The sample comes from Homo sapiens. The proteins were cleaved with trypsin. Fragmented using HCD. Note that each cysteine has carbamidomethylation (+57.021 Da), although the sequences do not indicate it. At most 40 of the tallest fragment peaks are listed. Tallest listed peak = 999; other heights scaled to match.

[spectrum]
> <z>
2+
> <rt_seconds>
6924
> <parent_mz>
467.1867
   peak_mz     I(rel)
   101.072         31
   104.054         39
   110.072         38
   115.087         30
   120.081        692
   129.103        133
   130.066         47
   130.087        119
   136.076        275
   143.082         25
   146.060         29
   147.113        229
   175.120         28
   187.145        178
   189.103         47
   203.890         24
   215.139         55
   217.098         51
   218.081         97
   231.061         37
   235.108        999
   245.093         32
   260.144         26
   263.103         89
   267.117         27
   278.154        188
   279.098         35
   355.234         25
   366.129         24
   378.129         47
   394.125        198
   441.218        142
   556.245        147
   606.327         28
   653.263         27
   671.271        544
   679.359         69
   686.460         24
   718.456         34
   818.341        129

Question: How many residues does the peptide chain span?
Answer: 7 amino acid residues.

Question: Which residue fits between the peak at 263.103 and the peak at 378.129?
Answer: The two peaks differ by 115.026; this matches aspartate (D), residue mass 115.027.

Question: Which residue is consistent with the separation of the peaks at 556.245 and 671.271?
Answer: The spacing of 115.026 matches aspartate (D), whose residue mass is 115.027.

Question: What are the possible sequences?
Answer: N(+0.98)FDDYMK
Conf.: secure, 99%
Next best: none

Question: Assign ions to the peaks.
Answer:
- 147.113: y(1)
- 278.154: y(2)
- 441.218: y(3)
- 556.245: y(4)
- 671.271: y(5)
- 818.341: y(6)
- 263.103: b(2)
- 378.129: b(3)
- 129.103: y(1)-H2O
- 130.087: y(1)-NH3
- 260.144: y(2)-H2O
- 653.263: y(5)-H2O
- 245.093: b(2)-H2O
- 235.108: a(2)
- 231.061: DD internal
- 279.098: DY internal
- 394.125: DDY internal
- 104.054: immonium M
- 120.081: immonium F
- 136.076: immonium Y